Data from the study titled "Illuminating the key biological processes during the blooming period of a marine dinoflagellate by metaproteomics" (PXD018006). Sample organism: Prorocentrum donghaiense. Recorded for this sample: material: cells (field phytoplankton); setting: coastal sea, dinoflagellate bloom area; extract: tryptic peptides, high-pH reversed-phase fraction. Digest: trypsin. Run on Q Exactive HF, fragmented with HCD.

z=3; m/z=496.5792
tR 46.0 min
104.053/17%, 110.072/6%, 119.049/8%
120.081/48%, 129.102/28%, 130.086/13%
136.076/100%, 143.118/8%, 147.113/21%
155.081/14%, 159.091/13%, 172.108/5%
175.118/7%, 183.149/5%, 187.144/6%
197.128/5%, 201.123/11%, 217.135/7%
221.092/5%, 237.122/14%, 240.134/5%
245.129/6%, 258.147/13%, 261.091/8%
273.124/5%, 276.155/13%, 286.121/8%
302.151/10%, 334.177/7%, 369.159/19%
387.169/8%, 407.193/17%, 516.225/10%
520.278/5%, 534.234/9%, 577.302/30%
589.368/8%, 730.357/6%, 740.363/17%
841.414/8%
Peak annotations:
y1 +K	147.113
y2 +E	276.155
y3 +M	407.193
y4 +L	520.278
y5 +G	577.302
y6 +Y	740.363
y7 +T	841.414
b2 +FP	245.129
b3 +G	302.151
b5 +MT	534.234
y1-H2O	129.102
y1-NH3	130.086
y2-H2O	258.147
b5-H2O	516.225
b7-H2O	730.357
a2	217.135
int PG	155.081
int YG	221.092
int ME	261.091
int PGM	286.121
int YGL	334.177
int PGMT	387.169
Imm-M	104.053
Imm-F	120.081
Imm-Y	136.076
Call: FPGMTITYGLMEK (very strong, 99%)
Calculated mass: 1486.7200 Da
Precursor error: -2.8 ppm
Intensity explained: 78%
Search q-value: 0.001
Neutral mass: 1486.716 Da
Order not fixed by the main ion series: F1-P2, M4-T5